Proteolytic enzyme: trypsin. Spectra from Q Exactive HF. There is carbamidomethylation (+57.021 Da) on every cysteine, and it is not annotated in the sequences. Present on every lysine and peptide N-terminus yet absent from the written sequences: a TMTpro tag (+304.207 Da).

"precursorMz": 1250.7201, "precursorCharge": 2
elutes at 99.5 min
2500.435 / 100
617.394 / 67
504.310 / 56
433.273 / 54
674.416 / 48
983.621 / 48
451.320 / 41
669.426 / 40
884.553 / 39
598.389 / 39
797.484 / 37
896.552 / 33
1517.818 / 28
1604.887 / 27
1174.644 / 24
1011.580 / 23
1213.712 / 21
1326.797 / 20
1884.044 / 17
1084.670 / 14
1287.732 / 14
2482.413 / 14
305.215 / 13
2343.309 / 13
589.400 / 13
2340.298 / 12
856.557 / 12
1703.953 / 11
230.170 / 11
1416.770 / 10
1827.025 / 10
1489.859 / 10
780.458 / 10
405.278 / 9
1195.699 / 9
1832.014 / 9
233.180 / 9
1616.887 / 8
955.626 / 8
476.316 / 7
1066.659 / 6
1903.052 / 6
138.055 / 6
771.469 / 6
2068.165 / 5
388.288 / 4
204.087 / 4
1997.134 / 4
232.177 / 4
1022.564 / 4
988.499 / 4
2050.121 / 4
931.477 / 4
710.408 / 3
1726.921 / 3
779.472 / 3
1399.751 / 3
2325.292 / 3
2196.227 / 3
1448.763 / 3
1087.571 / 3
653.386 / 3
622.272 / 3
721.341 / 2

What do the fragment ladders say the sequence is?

The precursor ion (m/z 1250.7201, charge 2+) has a neutral mass of 2499.426 Da.

y ladder (C-terminus first), start = water + proton (19.018):
y1 451.320: +432.302 = K(+304.21)
y2 598.389: +147.069 = F
y3 669.426: +71.037 = A
y4 797.484: +128.058 = Q
y5 896.552: +99.068 = V
y6 1011.580: +115.028 = D
y7 1174.644: +163.064 = Y
y8 1287.732: +113.088 = L/I
y9 1416.770: +129.038 = E
y10 1517.818: +101.048 = T
y11 1616.887: +99.069 = V
y13 1827.025: +210.138 = perhaps L/I + P (order unknown)
y14 1884.044: +57.019 = G
y15 1997.134: +113.090 = L/I
y16 2068.165: +71.031 = A
From the last y ion to the whole peptide (MH+): 432.27 = Q with the terminal +304.21

b ladder as read from the N-terminus, with a proton (1.007) as the base:
b1 433.273: +432.266 = Q with the terminal +304.21
b2 504.310: +71.037 = A
b3 617.394: +113.084 = L/I
b4 674.416: +57.022 = G
b5 771.469: +97.053 = P
b6 884.553: +113.084 = L/I
b7 983.621: +99.068 = V
b8 1084.670: +101.049 = T
b9 1213.712: +129.042 = E
b10 1326.797: +113.085 = L/I
b11 1489.859: +163.062 = Y
b12 1604.887: +115.028 = D
b13 1703.953: +99.066 = V
b14 1832.014: +128.061 = Q
b15 1903.052: +71.038 = A
b16 2050.121: +147.069 = F
Between the last b ion and the whole peptide (MH+ - H2O): 432.30 = K(+304.21)

We match the spectrum to QALGPLVTELYDVQAFK, calculated mass 2499.423 Da. Caveat: nothing in these steps tells L from I.

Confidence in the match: confident, 99%
Ion assignments: 2500.435 [prec], 617.394 [b3], 504.310 [b2], 433.273 [b1], 674.416 [b4], 983.621 [b7], 451.320 [y1], 669.426 [y3], 884.553 [b6], 598.389 [y2], 797.484 [y4], 896.552 [y5], 1517.818 [y10], 1604.887 [b12], 1174.644 [y7], 1011.580 [y6], 1213.712 [b9], 1326.797 [b10], 1884.044 [y14], 1084.670 [b8], 1287.732 [y8], 305.215 [intact tag], 589.400 [a3], 856.557 [a6], 1703.953 [b13], 1416.770 [y9], 1827.025 [y13], 1489.859 [b11], 780.458 [y4-NH3], 405.278 [a1], 1195.699 [b9-H2O], 1832.014 [b14], 1616.887 [y11], 955.626 [a7], 476.316 [a2], 1066.659 [b8-H2O], 1903.052 [b15], 771.469 [b5], 2068.165 [y16], 1997.134 [y15], 2050.121 [b16], 779.472 [y4-H2O], 1399.751 [y9-NH3], 653.386 [int(PLVTEL)]